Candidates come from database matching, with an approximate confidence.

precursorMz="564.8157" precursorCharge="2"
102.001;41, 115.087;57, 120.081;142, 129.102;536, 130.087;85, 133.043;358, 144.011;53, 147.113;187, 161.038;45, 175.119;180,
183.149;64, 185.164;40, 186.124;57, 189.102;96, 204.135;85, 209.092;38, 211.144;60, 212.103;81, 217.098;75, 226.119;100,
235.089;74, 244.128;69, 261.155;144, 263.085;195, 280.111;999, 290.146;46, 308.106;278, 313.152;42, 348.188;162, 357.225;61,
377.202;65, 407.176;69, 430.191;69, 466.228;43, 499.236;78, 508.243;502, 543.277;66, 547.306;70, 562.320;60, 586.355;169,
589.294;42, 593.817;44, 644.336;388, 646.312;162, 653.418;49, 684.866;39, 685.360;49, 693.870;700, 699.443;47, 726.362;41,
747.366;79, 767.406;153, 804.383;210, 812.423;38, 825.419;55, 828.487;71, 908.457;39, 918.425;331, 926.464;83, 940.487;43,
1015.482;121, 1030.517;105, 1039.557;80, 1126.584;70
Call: DGKEIPTAIGK
Conf.: probable, 90%
Other possibilities: none
Elemental formula: C49H85N13O17
Backbone bonds with an ion: 6 of 10
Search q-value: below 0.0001
Observed mass: 1127.617 Da
Order taken from the database: D1-K3, P6-A8
Peak labels: 129.102: y1-H2O | 147.113: y1 | 586.355: y6 | 130.087: y1-NH3 | 204.135: y2 | 828.487: y8 | 430.191: b4 | 543.277: b5 | 186.124: y2-H2O | 699.443: y7 | 908.457: b9-NH3 | 812.423: b8
Probable second peptide in the scan: IPNGTGGLEDR/2 at m/z 564.79, with 175.119: y1 | 211.144: b2 | 290.146: y2 | 589.294: y5 | 646.312: y6 | 747.366: y7 | 804.383: y8 | 918.425: y9 | 1015.482: y10

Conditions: Proteins were digested with trypsin. Setup: Orbitrap Exploris 480, HCD.